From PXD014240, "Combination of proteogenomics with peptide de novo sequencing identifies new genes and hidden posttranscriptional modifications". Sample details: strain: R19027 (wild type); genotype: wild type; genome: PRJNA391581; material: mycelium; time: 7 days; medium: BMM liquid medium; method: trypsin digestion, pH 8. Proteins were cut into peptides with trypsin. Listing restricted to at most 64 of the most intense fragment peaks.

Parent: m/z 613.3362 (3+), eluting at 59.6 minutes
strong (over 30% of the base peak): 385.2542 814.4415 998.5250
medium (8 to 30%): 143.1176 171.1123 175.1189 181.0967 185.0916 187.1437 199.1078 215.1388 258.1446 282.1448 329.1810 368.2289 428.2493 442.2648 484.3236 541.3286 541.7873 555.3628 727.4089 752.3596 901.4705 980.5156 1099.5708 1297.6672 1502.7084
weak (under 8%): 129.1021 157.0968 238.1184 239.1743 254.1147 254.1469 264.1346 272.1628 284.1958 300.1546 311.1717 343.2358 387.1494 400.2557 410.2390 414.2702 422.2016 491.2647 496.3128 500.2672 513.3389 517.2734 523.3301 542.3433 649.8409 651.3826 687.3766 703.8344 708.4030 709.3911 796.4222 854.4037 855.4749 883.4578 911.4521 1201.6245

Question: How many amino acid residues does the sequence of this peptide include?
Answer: Number of residues: 19.

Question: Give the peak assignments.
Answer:
mz,ion
129.1021,int(GV-CO)
143.1176,a2
157.0968,int(GV)
171.1123,b2
175.1189,y1
181.0967,int(PT-H2O)
185.0916,int(PS)
187.1437,int(IT-CO)
199.1078,int(PT)
215.1388,int(IT)
254.1469,int(GVP)
258.1446,int(TGV)
282.1448,int(PTT-H2O)
284.1958,b3
300.1546,int(PTT)
368.2289,y3-NH3
385.2542,y3
387.1494,int(PSSN(+0.98))
414.2702,a5
442.2648,b5
484.3236,y4
513.3389,a6
541.3286,b6
555.3628,y5
727.4089,y7
796.4222,y8-H2O
814.4415,y8
883.4578,y9-H2O
901.4705,y9
980.5156,y10-H2O
998.5250,y10
1099.5708,y11
1297.6672,y13

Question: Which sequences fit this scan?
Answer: VAITGVPTTPSSN(+0.98)GAVPLR (confidence 0.95)